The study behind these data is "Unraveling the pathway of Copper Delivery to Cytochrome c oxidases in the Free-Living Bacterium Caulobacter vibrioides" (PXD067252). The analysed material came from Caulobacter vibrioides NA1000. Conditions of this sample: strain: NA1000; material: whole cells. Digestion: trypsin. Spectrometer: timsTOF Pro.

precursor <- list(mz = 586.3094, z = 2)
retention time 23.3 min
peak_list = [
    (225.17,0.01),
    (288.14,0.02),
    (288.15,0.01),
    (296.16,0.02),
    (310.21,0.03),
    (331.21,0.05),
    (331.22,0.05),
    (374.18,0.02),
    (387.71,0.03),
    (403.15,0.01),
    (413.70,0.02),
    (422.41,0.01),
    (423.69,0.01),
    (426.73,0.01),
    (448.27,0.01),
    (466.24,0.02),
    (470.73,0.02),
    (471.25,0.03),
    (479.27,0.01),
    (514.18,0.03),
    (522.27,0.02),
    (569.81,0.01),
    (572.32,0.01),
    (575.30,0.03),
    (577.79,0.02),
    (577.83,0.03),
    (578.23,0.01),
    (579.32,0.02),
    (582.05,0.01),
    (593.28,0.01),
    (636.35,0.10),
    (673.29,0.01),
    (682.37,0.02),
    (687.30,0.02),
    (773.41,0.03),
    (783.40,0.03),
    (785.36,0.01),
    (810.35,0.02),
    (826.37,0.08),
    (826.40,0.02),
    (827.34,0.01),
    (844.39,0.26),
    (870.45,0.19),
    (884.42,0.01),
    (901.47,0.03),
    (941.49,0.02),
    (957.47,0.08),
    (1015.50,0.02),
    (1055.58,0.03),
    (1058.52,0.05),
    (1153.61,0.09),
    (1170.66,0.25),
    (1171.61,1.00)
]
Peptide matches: {"VMAPHGLQYR": "90%"}
PTMs: none
Error: +6.4 ppm
Matched intensity: 49%
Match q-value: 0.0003
Protein's organism: Caulobacter vibrioides
Order taken from the database: V1-M2, Q8-R10
Ions assigned:
- b6-H2O++, 288.14
- y3, 466.24
- y8++, 471.25
- parent-NH3++, 577.79
- y4, 579.32
- b6, 593.28
- y5, 636.35
- y6, 773.41
- y7, 870.45
- y8, 941.49
- parent, 1171.61